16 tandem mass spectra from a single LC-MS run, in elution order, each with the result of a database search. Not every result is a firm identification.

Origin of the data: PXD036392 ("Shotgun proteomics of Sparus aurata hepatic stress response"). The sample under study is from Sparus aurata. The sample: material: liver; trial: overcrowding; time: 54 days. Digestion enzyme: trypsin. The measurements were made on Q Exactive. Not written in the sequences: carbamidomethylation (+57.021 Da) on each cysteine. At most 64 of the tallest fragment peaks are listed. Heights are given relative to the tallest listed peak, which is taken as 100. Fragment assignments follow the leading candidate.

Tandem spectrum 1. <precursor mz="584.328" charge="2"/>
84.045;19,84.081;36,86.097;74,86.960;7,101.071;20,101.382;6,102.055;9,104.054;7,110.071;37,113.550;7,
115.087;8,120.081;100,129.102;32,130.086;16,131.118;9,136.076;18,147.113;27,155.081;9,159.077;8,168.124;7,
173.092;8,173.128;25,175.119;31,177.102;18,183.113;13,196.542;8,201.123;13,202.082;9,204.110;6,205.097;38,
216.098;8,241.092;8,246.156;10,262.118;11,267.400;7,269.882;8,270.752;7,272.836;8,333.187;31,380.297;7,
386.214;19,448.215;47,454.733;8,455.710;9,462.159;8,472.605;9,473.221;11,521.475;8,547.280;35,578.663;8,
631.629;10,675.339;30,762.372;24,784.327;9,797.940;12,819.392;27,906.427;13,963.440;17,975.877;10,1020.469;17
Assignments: -
ID: no confident match
Neutral mass: 1166.641 Da
A peptide near this m/z would explain some peaks: FGGSGSQVDSAR (2+, m/z 584.27): y1 = 175.119, b2 = 205.097, y2 = 246.156, b3 = 262.118, y3 = 333.187, y4 = 448.215, y5 = 547.280, y6 = 675.339, y7 = 762.372, y8 = 819.392, y9 = 906.427, y11 = 1020.469

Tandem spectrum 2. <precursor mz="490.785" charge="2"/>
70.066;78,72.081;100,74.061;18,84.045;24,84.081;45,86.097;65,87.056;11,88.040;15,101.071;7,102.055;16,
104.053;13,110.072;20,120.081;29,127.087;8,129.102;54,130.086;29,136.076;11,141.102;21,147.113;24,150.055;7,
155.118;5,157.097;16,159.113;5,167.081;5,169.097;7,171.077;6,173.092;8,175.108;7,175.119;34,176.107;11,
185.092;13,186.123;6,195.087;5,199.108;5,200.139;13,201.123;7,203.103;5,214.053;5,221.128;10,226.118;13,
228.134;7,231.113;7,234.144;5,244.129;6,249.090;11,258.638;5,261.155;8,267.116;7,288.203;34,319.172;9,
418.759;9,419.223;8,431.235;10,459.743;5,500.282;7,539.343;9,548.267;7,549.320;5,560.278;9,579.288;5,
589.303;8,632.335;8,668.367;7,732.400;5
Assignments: -
ID: no reliable match
Neutral mass: 979.555 Da

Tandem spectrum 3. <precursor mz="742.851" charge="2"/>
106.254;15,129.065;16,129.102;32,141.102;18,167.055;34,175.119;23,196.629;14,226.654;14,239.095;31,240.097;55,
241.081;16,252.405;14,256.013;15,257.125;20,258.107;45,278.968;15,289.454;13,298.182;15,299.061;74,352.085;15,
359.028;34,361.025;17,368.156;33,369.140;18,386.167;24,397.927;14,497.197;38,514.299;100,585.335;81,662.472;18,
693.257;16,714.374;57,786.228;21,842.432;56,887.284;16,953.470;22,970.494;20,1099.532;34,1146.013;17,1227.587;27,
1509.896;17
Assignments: y1 = 175.119, b2-H2O = 240.097, b2-NH3 = 241.081, QQ internal = 257.125, b2 = 258.107, b3-H2O = 368.156, b3-NH3 = 369.140, b3 = 386.167, b4-H2O = 497.197, y4 = 514.299, y5 = 585.335, y6 = 714.374, y7 = 842.432, y8-NH3 = 953.470, y8 = 970.494, y9 = 1099.532, y10 = 1227.587
ID: EQQEQQEAPIER
Est. probability: 0.99
Chemical formula: C60H97N19O25; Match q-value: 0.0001; Neutral mass: 1483.687 Da; Residues whose order the peaks leave open: E1-Q2, P9-E11

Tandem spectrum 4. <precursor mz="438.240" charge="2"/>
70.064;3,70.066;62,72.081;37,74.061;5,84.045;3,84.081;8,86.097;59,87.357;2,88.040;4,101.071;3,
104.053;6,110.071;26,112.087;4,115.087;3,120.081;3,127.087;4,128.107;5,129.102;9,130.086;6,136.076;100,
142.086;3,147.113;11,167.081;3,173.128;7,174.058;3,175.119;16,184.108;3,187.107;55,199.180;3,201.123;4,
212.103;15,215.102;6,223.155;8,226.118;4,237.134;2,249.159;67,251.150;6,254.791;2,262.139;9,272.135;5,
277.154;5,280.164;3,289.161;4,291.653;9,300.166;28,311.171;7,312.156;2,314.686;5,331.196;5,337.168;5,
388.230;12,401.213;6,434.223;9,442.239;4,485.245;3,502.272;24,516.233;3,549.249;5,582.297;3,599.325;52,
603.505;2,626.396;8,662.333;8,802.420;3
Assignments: P immonium = 70.066, V immonium = 72.081, L/I immonium = 86.097, R-NH3 immonium = 112.087, Y immonium = 136.076, y1 = 175.119, PN-CO internal = 184.108, PN internal = 212.103, a2 = 249.159, y2-NH3 = 272.135, b2 = 277.154, y2 = 289.161, y5-NH3 2+ = 291.653, y5 2+ = 300.166, PNV internal = 311.171, y3 = 388.230, y4-NH3 = 485.245, y4 = 502.272, y5-NH3 = 582.297, y5 = 599.325
ID: YLPNVNR
Est. probability: 0.99
Chemical formula: C39H62N12O11; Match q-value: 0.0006; Neutral mass: 874.465 Da; Residues whose order the peaks leave open: Y1-L2

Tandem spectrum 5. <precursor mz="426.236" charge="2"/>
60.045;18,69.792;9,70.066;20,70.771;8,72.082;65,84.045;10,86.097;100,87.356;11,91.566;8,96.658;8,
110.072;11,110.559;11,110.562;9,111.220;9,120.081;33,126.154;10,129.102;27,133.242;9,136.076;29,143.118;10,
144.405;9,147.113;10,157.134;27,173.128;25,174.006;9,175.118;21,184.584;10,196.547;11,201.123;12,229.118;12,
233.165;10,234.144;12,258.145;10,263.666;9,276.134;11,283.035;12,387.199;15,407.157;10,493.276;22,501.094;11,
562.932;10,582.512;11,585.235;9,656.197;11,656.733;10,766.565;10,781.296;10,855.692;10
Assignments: -
ID: unassigned
Neutral mass: 850.457 Da

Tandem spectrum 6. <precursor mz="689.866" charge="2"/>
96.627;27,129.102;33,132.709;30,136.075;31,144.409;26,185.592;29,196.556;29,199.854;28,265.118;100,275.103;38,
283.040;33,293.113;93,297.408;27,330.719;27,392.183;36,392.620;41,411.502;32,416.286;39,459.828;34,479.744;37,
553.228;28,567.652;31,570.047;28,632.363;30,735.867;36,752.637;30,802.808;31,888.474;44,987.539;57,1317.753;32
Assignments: y1-H2O = 129.102, Y immonium = 136.075, a2 = 265.118, b2-H2O = 275.103, b2 = 293.113, b3 = 392.183, y4 = 416.286, y6 = 632.363, y8 = 888.474, y9 = 987.539
ID: EYVVQQTDLGVK
Est. probability: 0.90
Chemical formula: C61H99N15O21; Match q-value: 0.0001; Neutral mass: 1377.717 Da; Residues whose order the peaks leave open: E1-Y2, T7-D8, L9-K12

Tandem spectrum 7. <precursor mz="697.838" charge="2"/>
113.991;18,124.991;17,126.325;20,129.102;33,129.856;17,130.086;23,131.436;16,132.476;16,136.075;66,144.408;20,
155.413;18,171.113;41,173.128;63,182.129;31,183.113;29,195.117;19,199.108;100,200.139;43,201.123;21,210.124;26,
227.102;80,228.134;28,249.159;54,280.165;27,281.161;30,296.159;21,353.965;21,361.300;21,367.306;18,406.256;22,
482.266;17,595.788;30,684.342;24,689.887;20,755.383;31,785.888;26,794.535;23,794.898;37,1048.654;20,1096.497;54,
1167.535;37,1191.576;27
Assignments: Y immonium = 136.075, a2 = 200.139, b2-H2O = 210.124, b2 = 228.134, b3-H2O = 281.161, y6 = 684.342, y7 = 755.383, y10 = 1096.497, y11 = 1167.535
ID: QVAPEDAAAFYGR
Est. probability: 0.90
Chemical formula: C62H91N17O20; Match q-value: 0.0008; Neutral mass: 1393.661 Da; Residues whose order the peaks leave open: Q1-V2, P4-D6, A8-R13

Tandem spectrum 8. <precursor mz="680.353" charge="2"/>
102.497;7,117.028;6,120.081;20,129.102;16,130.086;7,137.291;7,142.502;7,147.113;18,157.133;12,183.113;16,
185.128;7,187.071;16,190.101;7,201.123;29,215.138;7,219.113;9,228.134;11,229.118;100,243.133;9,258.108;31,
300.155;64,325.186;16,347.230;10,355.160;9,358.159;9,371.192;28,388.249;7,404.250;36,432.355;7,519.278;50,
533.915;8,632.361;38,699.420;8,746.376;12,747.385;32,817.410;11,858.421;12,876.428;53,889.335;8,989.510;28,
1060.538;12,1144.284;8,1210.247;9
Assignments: -
ID: not identified
Neutral mass: 1358.691 Da

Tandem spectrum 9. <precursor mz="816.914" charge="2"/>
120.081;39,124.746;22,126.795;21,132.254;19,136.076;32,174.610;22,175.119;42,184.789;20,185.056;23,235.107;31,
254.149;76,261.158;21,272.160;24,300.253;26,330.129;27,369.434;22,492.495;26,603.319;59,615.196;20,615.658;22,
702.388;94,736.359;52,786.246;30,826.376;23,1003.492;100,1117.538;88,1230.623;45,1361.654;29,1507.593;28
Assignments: y1 = 175.119, b3-H2O = 254.149, b3 = 272.160, y6 = 603.319, y7 = 702.388, y9 = 1003.492, b10 = 1117.538, y11 = 1230.623, y12 = 1361.654
ID: ASLMLNWDVSNGVAR
Est. probability: 0.99
Chemical formula: C70H113N21O22S; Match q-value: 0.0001; Neutral mass: 1631.813 Da; Residues whose order the peaks leave open: A1-L3, L5-N6, W7-D8, N11-A14

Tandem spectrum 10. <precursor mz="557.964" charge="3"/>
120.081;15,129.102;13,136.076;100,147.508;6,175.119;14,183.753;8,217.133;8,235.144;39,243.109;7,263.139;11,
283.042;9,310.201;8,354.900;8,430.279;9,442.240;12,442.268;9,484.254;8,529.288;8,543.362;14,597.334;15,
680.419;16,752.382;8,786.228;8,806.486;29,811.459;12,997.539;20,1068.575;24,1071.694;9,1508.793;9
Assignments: Y immonium = 136.076, y1 = 175.119, a2 = 235.144, AGN internal = 243.109, b2 = 263.139, y4 = 430.279, y5 = 543.362, y6 = 680.419, y7 = 811.459, y8 = 997.539, y9 = 1068.575
ID: VYAGNVAWMHLLAAR
Est. probability: 0.99
Chemical formula: C77H118N22O18S; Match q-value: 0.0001; Neutral mass: 1670.870 Da; Residues whose order the peaks leave open: V1-Y2, A3-V6, L12-A14

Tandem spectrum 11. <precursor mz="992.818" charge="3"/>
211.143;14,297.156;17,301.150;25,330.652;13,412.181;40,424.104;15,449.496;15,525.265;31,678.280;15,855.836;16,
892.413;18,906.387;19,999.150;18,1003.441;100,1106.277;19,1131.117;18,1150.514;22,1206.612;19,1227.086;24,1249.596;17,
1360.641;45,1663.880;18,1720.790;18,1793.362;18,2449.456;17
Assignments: PI internal = 211.143, PAQ internal = 297.156, b4 = 412.181, b5 = 525.265, y8 = 906.387, y9 = 1003.441, y10 = 1150.514, y12 = 1360.641
ID: DPAQILSPSDHGVGIEPIFPENTGNSER
Est. probability: 0.60
Not ruled out: other (0.40)
Neutral mass: 2975.432 Da

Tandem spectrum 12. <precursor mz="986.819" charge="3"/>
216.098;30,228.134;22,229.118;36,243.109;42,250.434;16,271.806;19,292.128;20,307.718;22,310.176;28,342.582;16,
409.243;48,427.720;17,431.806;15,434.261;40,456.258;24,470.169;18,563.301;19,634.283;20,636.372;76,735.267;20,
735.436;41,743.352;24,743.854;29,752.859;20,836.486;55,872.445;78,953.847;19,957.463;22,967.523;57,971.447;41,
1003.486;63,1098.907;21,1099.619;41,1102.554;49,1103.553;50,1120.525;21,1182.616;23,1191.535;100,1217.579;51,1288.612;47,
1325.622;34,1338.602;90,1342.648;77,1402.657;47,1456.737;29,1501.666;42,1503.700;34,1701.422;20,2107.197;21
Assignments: -
ID: unidentified
Neutral mass: 2957.435 Da

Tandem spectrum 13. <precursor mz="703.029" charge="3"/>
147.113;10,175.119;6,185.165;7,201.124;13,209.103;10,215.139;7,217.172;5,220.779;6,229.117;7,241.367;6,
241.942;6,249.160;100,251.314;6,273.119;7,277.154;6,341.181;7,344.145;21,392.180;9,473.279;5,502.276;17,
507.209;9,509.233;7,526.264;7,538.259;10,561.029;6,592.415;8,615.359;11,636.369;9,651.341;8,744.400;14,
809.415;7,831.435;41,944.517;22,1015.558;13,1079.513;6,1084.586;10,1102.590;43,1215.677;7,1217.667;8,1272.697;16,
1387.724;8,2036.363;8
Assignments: y1 = 147.113, LS internal = 201.124, HA internal = 209.103, LT internal = 215.139, ID internal = 229.117, a2 = 249.160, TNG internal = 273.119, b2 = 277.154, IDD internal = 344.145, b3 = 392.180, y4 = 502.276, b4 = 507.209, y5 = 615.359, y6 = 744.400, y7 = 831.435, y8 = 944.517, y9 = 1015.558, y10-H2O = 1084.586, y10 = 1102.590, y11 = 1215.677, y12 = 1272.697
ID: YIDDLTNGLSALSELHAFK
Est. probability: 0.99
Chemical formula: C95H147N23O31; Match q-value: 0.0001; Neutral mass: 2106.065 Da; Residues whose order the peaks leave open: Y1-I2, L5-N7, H16-F18

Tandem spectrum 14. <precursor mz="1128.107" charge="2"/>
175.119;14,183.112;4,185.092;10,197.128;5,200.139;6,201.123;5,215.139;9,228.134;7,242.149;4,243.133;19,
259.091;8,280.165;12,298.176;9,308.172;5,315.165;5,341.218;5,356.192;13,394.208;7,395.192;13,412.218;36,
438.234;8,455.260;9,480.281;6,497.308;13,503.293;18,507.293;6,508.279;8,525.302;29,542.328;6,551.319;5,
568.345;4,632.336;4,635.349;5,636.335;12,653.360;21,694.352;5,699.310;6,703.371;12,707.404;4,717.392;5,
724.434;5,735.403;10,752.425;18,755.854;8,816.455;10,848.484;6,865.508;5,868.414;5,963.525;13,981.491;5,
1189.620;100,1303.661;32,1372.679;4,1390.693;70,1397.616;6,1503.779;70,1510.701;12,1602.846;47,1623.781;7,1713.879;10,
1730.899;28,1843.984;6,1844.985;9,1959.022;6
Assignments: -
ID: not identified
Neutral mass: 2254.199 Da
A peptide near this m/z would explain some peaks: AVHVTADSSLEGDDLILEIEE (2+, m/z 1128.05): b3 = 308.172, b7 = 694.352, b9 = 868.414, b14 = 1397.616, b15 = 1510.701, b16 = 1623.781

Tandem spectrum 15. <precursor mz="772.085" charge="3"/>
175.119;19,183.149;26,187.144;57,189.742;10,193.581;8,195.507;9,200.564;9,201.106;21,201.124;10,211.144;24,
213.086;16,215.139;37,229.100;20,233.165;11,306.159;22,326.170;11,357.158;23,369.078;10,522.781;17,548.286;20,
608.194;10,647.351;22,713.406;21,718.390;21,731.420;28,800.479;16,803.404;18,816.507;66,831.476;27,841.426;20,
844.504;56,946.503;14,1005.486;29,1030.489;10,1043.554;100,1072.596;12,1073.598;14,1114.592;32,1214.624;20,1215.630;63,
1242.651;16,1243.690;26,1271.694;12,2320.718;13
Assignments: y1 = 175.119, LP-CO internal = 183.149, TL-CO internal = 187.144, PM-CO internal = 201.106, LP internal = 211.144, PD internal = 213.086, TL internal = 215.139, PM internal = 229.100, y2 = 306.159, PDL internal = 326.170, PMQ internal = 357.158, y4 = 548.286, y5 = 647.351, b7-H2O = 713.406, y6 = 718.390, b7 = 731.420, a8 = 816.507, y7 = 831.476, b8 = 844.504, y8 = 946.503, y9 = 1043.554, b10 = 1072.596, b10 isotope = 1073.598, y10 = 1114.592, y11 = 1242.651, a12 = 1243.690, b12 = 1271.694
ID: RFVGLGTLPMQAPDLAVLEMR
Est. probability: 0.99
Chemical formula: C103H172N28O28S2; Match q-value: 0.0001; Neutral mass: 2313.233 Da; Residues whose order the peaks leave open: R1-T7, P9-M10, L18-E19

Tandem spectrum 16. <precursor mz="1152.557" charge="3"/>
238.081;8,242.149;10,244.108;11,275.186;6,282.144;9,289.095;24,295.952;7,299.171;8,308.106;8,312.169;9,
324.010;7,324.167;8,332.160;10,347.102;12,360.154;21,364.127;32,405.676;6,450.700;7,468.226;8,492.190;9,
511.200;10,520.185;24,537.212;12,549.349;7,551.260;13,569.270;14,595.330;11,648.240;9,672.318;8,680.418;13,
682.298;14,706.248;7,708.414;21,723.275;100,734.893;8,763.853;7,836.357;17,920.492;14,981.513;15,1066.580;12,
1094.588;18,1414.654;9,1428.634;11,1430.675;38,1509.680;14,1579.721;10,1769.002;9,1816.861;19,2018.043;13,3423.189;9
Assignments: -
ID: not identified
Neutral mass: 3454.649 Da